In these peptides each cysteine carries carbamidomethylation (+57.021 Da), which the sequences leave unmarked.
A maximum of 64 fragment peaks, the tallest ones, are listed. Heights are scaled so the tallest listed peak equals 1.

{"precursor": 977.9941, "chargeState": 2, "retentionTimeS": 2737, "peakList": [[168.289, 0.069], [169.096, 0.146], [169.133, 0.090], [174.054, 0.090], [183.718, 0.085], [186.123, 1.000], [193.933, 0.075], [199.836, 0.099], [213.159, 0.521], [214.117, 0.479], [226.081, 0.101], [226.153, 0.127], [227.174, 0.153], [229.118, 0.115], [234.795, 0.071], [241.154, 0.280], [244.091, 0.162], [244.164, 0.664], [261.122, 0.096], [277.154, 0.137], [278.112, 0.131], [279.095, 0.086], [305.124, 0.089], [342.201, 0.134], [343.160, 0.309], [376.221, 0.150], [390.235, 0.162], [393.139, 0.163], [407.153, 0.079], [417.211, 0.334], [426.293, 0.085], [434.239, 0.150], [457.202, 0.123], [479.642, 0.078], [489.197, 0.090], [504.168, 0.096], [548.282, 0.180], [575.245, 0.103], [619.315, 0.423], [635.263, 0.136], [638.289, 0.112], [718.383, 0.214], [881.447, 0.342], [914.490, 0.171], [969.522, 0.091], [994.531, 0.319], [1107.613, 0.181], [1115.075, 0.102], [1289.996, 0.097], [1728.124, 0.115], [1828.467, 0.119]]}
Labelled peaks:
mz,ion
244.164,y2 +PK
434.239,y3 +W[Trp->Kynurenin]
548.282,y4 +N
619.315,y5 +A
718.383,y6 +V
881.447,y7 +Y
994.531,y8 +L
1107.613,y9 +L
214.117,b2 +NV
343.160,b3 +E
457.202,b4 +N
226.153,y2-18
417.211,y3-17
186.123,a2
226.081,internal-EN-18
227.174,internal-LL
229.118,internal-VE
244.091,internal-EN
277.154,internal-LY
278.112,internal-NY
279.095,internal-YD
305.124,internal-NW[Trp->Kynurenin]
342.201,internal-DLL
376.221,internal-LYV
390.235,internal-LLY
393.139,internal-NYD
407.153,internal-ENY
Possible sequences:
* NVENYDLLLYVANW[Trp->Kynurenin]PK (good, 90%)
Modifications: oxidation to kynurenine on W14
Elemental formula: C91H135N21O27
Calculated monoisotopic mass: 1953.9836 Da
Precursor mass error: -5.1 ppm
Intensity explained: 68%
Cleavages seen: 11 of 15
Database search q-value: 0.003
Source protein: Omega-amidase YafV (Fjoh_0664, A5FM72)
Residues: 151-166
Taxon: Flavobacterium johnsoniae
Neutral mass: 1953.974 Da

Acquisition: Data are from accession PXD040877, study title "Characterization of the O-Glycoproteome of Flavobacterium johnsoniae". The analysed material came from Flavobacterium johnsoniae UW101. Sample details: strain: UW101; material: soluble fraction; extract: SDS-PAGE gel bands, trypsin digest. enzyme=trypsin. Which instrument? Orbitrap Fusion Lumos.